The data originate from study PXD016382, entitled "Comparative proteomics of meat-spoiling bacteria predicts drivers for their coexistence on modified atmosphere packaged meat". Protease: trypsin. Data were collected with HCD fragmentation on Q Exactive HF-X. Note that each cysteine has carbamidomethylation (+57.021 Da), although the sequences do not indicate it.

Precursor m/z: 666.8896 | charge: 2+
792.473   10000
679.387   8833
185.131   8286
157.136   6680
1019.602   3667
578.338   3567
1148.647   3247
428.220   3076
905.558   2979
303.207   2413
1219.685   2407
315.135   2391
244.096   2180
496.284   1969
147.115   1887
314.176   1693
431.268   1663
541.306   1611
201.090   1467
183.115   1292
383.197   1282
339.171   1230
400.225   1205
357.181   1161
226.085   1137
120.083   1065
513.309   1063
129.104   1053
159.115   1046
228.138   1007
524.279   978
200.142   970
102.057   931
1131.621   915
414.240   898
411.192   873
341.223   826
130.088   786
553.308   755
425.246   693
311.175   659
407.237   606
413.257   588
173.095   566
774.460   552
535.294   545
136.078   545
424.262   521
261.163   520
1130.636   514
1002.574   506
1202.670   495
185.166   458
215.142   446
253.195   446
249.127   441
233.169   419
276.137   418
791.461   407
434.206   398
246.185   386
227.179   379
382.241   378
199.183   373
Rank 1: IAENLLTFQGVK - very high, 99%
Modified residues: none | Calculated mass: 1331.7449 Da | Error: +14.8 ppm | Explained intensity: 87% | Cleavages seen: 11 of 11 | Protein: UDP-N-acetylmuramate--L-alanine ligase (murC, A0AAW8RB66) | Position in protein: 288-299 | Protein's organism: Carnobacterium divergens | Residues the ladder does not order: none
Ions assigned:
102.057 → imm(E)
120.083 → imm(F)
129.104 → y1-H2O
130.088 → y1-NH3
147.115 → y1
157.136 → a2
173.095 → AE-CO internal
185.131 → b2
199.183 → LL-CO internal
200.142 → NL-CO internal
201.090 → AE internal
215.142 → LT internal
226.085 → EN-H2O internal
227.179 → LL internal
228.138 → NL internal
244.096 → EN internal
246.185 → y2
249.127 → TF internal
276.137 → FQ internal
303.207 → y3
314.176 → b3
315.135 → AEN internal
339.171 → ENL-H2O internal
341.223 → NLL internal
357.181 → ENL internal
400.225 → a4
411.192 → b4-NH3
413.257 → y4-H2O
414.240 → y4-NH3
428.220 → b4
431.268 → y4
434.206 → TFQG internal
513.309 → a5
524.279 → b5-NH3
541.306 → b5
578.338 → y5
679.387 → y6
774.460 → y7-H2O
792.473 → y7
905.558 → y8
1002.574 → y9-NH3
1019.602 → y9
1130.636 → y10-H2O
1131.621 → y10-NH3
1148.647 → y10
1219.685 → y11